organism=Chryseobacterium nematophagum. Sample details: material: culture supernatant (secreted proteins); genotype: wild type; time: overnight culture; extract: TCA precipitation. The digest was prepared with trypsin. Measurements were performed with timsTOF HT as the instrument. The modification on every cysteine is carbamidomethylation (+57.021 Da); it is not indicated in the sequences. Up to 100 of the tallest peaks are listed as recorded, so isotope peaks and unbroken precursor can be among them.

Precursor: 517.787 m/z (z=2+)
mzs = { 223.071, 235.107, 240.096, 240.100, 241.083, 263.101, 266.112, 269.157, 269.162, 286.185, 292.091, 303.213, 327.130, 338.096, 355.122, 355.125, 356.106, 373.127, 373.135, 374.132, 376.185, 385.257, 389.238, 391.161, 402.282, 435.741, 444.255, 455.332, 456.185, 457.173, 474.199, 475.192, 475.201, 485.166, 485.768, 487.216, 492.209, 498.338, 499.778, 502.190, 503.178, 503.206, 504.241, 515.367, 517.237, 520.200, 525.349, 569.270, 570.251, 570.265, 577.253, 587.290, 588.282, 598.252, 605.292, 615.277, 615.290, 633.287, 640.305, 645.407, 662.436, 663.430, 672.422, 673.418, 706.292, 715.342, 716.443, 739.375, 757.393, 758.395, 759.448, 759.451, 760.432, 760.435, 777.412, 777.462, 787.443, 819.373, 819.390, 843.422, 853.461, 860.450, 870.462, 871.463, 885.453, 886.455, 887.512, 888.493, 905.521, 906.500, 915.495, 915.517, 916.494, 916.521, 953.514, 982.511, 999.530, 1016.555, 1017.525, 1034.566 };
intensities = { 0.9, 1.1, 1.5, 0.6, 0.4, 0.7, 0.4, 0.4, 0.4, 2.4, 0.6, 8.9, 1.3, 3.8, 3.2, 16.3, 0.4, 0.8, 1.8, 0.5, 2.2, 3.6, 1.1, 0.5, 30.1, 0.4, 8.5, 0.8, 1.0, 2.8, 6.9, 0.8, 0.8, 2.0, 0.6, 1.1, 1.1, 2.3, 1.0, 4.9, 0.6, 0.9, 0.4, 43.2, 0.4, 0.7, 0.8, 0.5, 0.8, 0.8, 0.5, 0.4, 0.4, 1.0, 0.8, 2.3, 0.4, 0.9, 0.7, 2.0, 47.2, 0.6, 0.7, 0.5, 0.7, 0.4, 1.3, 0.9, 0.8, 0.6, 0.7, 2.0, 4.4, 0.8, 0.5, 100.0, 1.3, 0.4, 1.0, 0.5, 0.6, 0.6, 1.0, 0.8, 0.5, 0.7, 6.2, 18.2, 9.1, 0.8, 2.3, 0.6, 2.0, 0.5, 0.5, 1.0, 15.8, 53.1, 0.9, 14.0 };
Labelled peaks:
- 303.213: y2
- 402.282: y3
- 515.367: y4
- 662.436: y5
- 777.462: y6
- 389.238: y6^2
- 905.521: y7
- 373.135: b3
- 520.200: b4
- 633.287: b5
- 860.450: b7
- 286.185: y2-NH3
- 385.257: y3-NH3
- 498.338: y4-NH3
- 645.407: y5-NH3
- 759.451: y6-H2O
- 760.432: y6-NH3
- 887.512: y7-H2O
- 888.493: y7-NH3
- 444.255: y7-H2O^2
- 240.096: b2-H2O
- 241.083: b2-NH3
- 355.125: b3-H2O
- 356.106: b3-NH3
- 502.190: b4-H2O
- 503.178: b4-NH3
- 615.277: b5-H2O
- 843.422: b7-NH3
- 492.209: a4
- 605.292: a5
- 1034.566: p
- 235.107: int(DF-CO)
- 263.101: int(DF)
- 376.185: int(DFL)
- 391.161: int(QDF)
Match: EQDFLVKR
Confidence: secure, 99%
Other candidates: -
Mods: none
Chemical formula: C46H75N13O14
Intensity explained: 72%
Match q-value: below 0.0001
Order not shown by the fragments: none